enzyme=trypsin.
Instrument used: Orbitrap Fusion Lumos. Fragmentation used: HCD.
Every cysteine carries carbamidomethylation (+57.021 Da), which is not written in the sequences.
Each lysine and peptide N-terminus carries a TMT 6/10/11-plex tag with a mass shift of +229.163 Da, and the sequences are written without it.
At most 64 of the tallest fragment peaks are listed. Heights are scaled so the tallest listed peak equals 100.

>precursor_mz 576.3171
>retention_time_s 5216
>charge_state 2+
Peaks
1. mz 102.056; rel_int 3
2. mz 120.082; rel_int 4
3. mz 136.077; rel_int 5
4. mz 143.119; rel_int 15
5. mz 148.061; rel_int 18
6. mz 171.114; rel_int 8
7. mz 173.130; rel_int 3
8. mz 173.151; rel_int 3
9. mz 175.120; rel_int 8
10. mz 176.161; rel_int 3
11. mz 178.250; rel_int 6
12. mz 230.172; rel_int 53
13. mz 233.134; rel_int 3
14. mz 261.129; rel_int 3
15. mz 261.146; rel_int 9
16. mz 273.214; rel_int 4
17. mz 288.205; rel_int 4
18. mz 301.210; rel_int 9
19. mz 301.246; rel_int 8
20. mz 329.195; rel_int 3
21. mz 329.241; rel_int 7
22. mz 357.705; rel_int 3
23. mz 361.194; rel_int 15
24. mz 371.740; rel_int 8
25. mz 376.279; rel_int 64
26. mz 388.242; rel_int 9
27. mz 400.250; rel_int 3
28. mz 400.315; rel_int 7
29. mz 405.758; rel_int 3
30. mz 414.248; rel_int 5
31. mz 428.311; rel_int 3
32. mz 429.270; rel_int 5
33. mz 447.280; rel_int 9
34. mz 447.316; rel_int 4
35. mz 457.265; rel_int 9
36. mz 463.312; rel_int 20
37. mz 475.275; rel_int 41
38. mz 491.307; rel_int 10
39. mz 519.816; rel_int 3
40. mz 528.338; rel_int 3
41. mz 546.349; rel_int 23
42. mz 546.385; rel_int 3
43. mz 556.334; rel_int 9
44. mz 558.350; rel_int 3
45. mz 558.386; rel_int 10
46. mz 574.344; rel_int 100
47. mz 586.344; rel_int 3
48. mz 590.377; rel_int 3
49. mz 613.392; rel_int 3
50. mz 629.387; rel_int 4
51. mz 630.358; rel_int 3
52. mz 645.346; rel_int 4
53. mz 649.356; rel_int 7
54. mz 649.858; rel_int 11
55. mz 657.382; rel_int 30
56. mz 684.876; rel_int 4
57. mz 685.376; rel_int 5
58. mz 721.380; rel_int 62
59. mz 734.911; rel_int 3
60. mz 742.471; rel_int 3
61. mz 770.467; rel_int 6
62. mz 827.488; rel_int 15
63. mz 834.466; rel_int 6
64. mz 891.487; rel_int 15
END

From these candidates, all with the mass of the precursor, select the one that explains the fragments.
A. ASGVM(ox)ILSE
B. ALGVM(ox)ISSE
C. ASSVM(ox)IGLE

C

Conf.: very strong, 99%
Annotation:
y1 148.061
y2 261.146
b1 301.210
b2 388.242
b3 475.275
b4 574.344
b5 721.380
b6 834.466
b7 891.487
b3-H2O 457.265
b4-H2O 556.334
b5-CH4SO 657.382
b6-CH4SO 770.467
b7-CH4SO 827.488
a1 273.214
a3 447.280
a4 546.349
int(IG-CO) 143.119
int(IG) 171.114
int(M(ox)I-CO) 233.134
int(M(ox)I) 261.129
immonium E 102.056
intact tag 230.172